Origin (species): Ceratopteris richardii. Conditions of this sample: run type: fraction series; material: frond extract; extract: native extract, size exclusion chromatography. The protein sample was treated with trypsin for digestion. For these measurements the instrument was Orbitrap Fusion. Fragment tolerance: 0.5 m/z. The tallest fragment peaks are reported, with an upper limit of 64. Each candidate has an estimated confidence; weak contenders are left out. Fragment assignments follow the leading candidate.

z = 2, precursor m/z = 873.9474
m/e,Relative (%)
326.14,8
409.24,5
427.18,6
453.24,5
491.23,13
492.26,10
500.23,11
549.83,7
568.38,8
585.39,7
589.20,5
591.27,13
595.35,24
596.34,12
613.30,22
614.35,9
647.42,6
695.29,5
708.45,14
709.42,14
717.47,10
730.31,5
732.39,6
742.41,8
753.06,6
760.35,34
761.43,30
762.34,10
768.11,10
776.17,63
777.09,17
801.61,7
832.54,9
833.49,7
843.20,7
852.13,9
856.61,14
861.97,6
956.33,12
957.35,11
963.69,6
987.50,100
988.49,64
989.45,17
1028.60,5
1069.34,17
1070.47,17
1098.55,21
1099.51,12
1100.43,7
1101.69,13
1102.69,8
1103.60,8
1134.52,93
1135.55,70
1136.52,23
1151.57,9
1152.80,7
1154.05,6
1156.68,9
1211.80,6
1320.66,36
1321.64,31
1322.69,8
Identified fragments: 591.27 y4, 987.50 y8, 1134.52 y9 +F, 1320.66 y10 +W, 717.47 y11^2+ +L, 753.06 y12^2+ +A, 427.18 b4, 613.30 b5 +W, 760.35 b6 +F, 1156.68 b10, 708.45 y11-18^2+, 409.24 b4-18, 595.35 b5-18, 742.41 b6-18, 585.39 a5, 732.39 a6, 596.34 b5-18 13C, 614.35 b5 13C, 988.49 y8 13C, 1135.55 y9 13C, 1321.64 y10 13C
Best hit: EIALWFPEGITEWR (0.99)
Modified residues: none; Precursor error: +1.5 ppm; Intensity explained: 54%; Cleavages seen: 6 of 13; Organism: Ceratopteris richardii; Order taken from the database: E1-I2, P7-I10, T11-R14